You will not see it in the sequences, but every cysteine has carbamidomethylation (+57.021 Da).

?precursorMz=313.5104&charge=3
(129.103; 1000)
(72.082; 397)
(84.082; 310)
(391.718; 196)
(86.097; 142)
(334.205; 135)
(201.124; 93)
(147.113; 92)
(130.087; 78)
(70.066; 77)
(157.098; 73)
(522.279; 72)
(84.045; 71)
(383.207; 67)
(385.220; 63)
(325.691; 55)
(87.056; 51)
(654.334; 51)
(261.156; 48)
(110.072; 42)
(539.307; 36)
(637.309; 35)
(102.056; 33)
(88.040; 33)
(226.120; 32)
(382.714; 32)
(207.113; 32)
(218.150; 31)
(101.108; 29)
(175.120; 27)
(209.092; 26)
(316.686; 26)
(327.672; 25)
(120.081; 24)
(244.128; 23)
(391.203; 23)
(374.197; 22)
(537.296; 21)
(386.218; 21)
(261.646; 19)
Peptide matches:
1. GVDIRHNK (confident)
Formula: C39H67N15O12
Calculated monoisotopic mass: 937.5094 Da
Mass error: +0.0 ppm
Share of listed intensity explained: 81%
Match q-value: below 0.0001
Species: Homo sapiens
Neutral mass: 937.509 Da
Fragment matches:
(129.103; 1000) a2
(72.082; 397) immonium V
(84.082; 310) immonium K-NH3
(391.718; 196) y6²⁺
(86.097; 142) immonium L/I
(334.205; 135) y5²⁺
(201.124; 93) unknown
(147.113; 92) y1
(130.087; 78) y1-NH3
(70.066; 77) unknown
(157.098; 73) b2
(522.279; 72) int(DIRH)
(84.045; 71) unknown
(383.207; 67) y6-NH3²⁺
(385.220; 63) int(DIR)
(325.691; 55) y5-NH3²⁺
(87.056; 51) immonium N
(654.334; 51) unknown
(261.156; 48) y2
(110.072; 42) immonium H
(539.307; 36) unknown
(637.309; 35) unknown
(102.056; 33) unknown
(88.040; 33) immonium D
(226.120; 32) unknown
(382.714; 32) y6-H2O²⁺
(207.113; 32) unknown
(218.150; 31) unknown
(101.108; 29) immonium K
(175.120; 27) unknown
(209.092; 26) unknown
(316.686; 26) unknown
(327.672; 25) unknown
(120.081; 24) unknown
(244.128; 23) a3
(391.203; 23) unknown
(374.197; 22) unknown
(537.296; 21) y4-NH3
(386.218; 21) unknown
(261.646; 19) unknown

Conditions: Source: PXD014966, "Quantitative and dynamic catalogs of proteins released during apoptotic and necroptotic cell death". The sample was taken from Homo sapiens. Sample conditions: treatment: vehicle (DMSO); time: 7 h; method: label-free. The peptides result from digestion with trypsin. Ion dissociation was performed by HCD.